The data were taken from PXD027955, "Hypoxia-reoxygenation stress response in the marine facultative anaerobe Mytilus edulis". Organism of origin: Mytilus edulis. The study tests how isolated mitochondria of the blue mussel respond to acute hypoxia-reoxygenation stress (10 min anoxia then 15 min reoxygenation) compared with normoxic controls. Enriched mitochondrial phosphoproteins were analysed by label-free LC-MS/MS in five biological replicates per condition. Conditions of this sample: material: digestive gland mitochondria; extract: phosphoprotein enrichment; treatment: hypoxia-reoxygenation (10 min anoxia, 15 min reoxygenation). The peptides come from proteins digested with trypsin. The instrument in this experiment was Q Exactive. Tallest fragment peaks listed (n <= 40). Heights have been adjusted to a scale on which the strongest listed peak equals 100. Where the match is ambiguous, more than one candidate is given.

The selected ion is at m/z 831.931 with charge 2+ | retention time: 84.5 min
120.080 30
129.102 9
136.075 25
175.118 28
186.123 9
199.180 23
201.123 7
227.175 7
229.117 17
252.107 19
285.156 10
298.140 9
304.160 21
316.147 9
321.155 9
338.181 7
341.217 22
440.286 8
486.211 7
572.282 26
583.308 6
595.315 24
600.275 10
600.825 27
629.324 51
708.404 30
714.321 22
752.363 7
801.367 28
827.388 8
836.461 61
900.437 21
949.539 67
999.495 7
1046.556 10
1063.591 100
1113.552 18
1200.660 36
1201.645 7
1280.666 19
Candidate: LDSFHNIQLGTVYR
Match confidence: high, 99%
Also possible: none
Elemental formula: C75H115N21O22
Calculated mass: 1661.8526 Da
Bond coverage: 10 of 13
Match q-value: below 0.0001
Observed mass: 1661.847 Da
Residues whose order the peaks leave open: L1-D2, G10-V12
Peak labels:
mz,ion
120.080,Imm-F
136.075,Imm-Y
175.118,y1
201.123,a2
229.117,b2
252.107,HN internal
298.140,b3-H2O
316.147,b3
321.155,y2-NH3
338.181,y2
486.211,SFHN internal
572.282,a5
595.315,y5
600.275,b5
600.825,y10++
708.404,y6
714.321,b6
827.388,b7
836.461,y7
949.539,y8
1046.556,y9-NH3
1063.591,y9
1200.660,y10